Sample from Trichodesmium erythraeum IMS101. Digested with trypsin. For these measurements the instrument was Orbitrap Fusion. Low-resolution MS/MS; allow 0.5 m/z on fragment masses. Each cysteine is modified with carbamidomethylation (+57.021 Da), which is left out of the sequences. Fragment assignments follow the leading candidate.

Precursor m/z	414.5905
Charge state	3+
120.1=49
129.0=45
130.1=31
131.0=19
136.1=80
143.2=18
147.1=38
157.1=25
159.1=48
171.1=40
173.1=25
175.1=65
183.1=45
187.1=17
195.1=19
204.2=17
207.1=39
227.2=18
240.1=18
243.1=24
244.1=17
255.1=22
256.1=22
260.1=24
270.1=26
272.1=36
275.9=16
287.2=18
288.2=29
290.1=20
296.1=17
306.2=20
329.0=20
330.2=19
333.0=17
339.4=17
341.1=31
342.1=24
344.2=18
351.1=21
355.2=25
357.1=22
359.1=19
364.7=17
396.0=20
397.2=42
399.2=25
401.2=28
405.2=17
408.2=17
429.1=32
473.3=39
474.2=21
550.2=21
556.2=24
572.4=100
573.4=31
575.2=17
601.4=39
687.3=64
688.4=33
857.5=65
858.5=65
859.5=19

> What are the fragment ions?
ion	m/z
y1-H2O	157.1
a2	173.1
y1	175.1
b2-H2O	183.1
b3	272.1
y6++	344.2
y7++	401.2
y8++	429.1
y4	473.3
y5	572.4
y5 isotope	573.4
y6	687.3
y6 isotope	688.4
y8	857.5

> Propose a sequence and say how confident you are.
ISALGLDVGIKR - almost certain